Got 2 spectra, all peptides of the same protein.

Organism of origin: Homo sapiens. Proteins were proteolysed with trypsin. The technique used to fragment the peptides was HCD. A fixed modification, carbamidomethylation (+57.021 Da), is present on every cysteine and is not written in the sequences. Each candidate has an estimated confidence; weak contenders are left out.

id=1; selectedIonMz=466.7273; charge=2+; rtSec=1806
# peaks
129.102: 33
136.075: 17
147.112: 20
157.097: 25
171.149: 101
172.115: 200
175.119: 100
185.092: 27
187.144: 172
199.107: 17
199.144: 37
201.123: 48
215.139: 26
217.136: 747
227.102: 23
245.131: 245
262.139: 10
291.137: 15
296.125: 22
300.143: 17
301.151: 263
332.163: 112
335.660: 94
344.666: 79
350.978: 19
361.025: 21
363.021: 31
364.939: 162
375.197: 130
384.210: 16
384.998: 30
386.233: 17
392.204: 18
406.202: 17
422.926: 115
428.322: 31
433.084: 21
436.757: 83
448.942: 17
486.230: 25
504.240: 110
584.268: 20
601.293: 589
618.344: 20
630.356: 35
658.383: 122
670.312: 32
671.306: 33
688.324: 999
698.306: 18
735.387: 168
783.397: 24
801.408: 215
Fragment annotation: 157.097 -> int. SP-CO | 175.119 -> y1 | 185.092 -> int. SP | 199.107 -> int. PE-CO | 201.123 -> int. LS | 217.136 -> a2 | 227.102 -> int. PE | 245.131 -> b2 | 301.151 -> y5++ | 332.163 -> b3 | 335.660 -> y6-H2O++ | 344.666 -> y6++ | 375.197 -> y3 | 392.204 -> y7-H2O++ | 486.230 -> y4-H2O | 504.240 -> y4 | 584.268 -> y5-NH3 | 601.293 -> y5 | 670.312 -> y6-H2O | 688.324 -> y6 | 783.397 -> y7-H2O | 801.408 -> y7
Proposed sequence: MLSPEAER - secure, 99%

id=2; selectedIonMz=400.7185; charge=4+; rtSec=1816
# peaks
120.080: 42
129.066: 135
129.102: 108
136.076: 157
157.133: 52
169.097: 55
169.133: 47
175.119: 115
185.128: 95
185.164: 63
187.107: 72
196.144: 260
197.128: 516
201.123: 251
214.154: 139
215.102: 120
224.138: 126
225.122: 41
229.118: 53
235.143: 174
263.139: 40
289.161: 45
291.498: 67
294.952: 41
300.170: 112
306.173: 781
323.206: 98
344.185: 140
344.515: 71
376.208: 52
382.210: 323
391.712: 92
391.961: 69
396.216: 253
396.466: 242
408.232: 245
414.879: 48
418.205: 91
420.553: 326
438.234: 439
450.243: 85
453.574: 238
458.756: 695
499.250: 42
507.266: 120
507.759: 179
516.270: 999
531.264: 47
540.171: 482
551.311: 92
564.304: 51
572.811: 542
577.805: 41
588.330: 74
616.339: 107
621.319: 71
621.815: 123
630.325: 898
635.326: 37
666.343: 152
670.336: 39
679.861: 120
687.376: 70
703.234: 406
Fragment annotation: 175.119 -> y1 | 187.107 -> int. VD-CO | 201.123 -> int. DL-CO | 214.154 -> a2 | 215.102 -> int. VD | 224.138 -> b2-H2O | 225.122 -> b2-NH3 | 229.118 -> int. DL | 289.161 -> y2 | 306.173 -> y7+++ | 323.206 -> b3-H2O | 344.185 -> y5++ | 344.515 -> y8+++ | 382.210 -> y9+++ | 396.216 -> p-H2O++++ | 396.466 -> p-NH3++++ | 408.232 -> y6++ | 420.553 -> y10+++ | 438.234 -> b4-H2O | 450.243 -> y7-NH3++ | 453.574 -> y11+++ | 458.756 -> y7++ | 507.266 -> y8-H2O++ | 507.759 -> y8-NH3++ | 516.270 -> y8++ | 531.264 -> y4 | 572.811 -> y9++ | 621.319 -> y10-H2O++ | 621.815 -> y10-NH3++ | 630.325 -> y10++ | 666.343 -> b6-H2O | 670.336 -> y5-NH3 | 679.861 -> y11++
Proposed sequence: QIVDLDTKRNQNR - secure, 99%

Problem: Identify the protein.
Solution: p53 and DNA damage-regulated protein 1 (PDRG1, Q9NUG6).

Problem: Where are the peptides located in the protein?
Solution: MLSPEAER (1-8), QIVDLDTKRNQNR (29-41).

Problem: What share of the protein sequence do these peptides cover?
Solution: Coverage: 21 of 133 residues, 16%.